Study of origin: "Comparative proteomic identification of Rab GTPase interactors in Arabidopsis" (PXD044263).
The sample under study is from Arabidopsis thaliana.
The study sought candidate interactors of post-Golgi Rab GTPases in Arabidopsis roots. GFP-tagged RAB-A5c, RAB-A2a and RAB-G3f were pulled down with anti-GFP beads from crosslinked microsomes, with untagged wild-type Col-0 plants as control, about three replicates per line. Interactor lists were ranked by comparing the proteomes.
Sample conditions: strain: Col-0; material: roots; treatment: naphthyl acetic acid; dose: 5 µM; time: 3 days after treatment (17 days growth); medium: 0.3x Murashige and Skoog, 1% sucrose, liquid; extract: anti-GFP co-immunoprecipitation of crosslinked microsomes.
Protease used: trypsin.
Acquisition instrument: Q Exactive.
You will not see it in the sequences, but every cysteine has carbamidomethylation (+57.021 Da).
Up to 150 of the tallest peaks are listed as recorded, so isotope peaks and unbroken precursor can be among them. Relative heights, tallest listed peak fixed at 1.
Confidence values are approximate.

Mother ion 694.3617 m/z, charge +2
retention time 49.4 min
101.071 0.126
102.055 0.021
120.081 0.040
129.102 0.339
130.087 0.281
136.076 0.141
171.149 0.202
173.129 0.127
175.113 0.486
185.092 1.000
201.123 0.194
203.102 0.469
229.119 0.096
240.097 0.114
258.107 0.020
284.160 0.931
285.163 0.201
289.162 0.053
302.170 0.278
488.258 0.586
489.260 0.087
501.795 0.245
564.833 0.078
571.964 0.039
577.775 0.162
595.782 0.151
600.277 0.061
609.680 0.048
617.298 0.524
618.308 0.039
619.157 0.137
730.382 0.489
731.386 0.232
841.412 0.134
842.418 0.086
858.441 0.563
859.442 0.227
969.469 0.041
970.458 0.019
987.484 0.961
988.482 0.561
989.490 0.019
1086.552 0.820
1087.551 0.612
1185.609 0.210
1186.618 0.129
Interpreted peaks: y_2+ = 289.162, y_4+ = 488.258, y_5+ = 617.298, y_6+ = 730.382, y_7+ = 858.441, y_8+ = 987.484, y_9+ = 1086.552, y_10+ = 1185.609, b_2+ = 203.102, b_3+ = 302.170, y_5-NH3+ = 600.277, y_7-NH3+ = 841.412, y_8-H2O+ = 969.469, y_8-NH3+ = 970.458, b_2-H2O+ = 185.092, b_3-H2O+ = 284.160, TV-CO internal = 173.129, TV internal = 201.123, VE internal = 229.119, EQ-H2O internal = 240.097, EQ internal = 258.107, Q immonium = 101.071, E immonium = 102.055, b_3-H2O+ 13C = 285.163, y_4+ 13C = 489.260, y_6+ 13C = 731.386, y_7-NH3+ 13C = 842.418, y_7+ 13C = 859.442, y_8+ 13C = 988.482, y_8+ 13C2 = 989.490, y_9+ 13C = 1087.551, y_10+ 13C = 1186.618
Proposed peptide: TTVVEQLEAQNR
Probability correct: 0.99
Chemical formula: C57H98N18O22
Calculated monoisotopic mass: 1386.7103 Da
Matched intensity: 81%
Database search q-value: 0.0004
Neutral mass: 1386.709 Da